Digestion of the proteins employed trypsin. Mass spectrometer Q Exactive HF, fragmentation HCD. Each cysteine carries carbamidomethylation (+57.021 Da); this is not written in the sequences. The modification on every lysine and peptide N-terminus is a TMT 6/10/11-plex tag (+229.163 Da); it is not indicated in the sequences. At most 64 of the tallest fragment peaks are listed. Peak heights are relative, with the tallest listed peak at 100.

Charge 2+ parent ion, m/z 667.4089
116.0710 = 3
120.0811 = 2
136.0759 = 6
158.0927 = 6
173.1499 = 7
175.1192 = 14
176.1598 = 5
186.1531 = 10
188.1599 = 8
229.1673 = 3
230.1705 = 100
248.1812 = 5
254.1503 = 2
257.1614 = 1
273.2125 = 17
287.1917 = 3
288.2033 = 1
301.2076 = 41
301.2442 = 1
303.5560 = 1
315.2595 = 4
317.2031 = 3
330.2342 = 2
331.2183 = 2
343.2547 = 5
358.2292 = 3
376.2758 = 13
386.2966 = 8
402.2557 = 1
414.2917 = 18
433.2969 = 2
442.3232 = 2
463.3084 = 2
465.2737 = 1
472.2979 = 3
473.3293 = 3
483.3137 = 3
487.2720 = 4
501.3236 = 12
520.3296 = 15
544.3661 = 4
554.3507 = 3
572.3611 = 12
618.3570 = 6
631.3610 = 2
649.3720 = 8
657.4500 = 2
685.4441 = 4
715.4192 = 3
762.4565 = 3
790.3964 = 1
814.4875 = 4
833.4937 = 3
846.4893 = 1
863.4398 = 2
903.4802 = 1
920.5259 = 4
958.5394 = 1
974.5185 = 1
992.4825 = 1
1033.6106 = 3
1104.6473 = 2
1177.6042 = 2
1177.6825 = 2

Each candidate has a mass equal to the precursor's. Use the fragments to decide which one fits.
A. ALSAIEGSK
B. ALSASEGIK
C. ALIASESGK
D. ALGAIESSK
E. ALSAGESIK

Answer: A

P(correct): 0.99
Assigned peaks: {"376.2758": "y1", "463.3084": "y2", "520.3296": "y3", "649.3720": "y4", "762.4565": "y5", "833.4937": "y6", "920.5259": "y7", "1033.6106": "y8", "301.2076": "b1", "414.2917": "b2", "501.3236": "b3", "572.3611": "b4", "685.4441": "b5", "814.4875": "b6", "958.5394": "b8", "631.3610": "y4-18", "483.3137": "b3-18", "554.3507": "b4-18", "273.2125": "a1", "386.2966": "a2", "473.3293": "a3", "544.3661": "a4", "657.4500": "a5", "230.1705": "cleaved tag"}
Probable second peptide in the scan: LECASLASVR (2+), giving y1 175.1192, b2 472.2979, b5 790.3964, y8 863.4398, b6 903.4802, b7 974.5185, y9 992.4825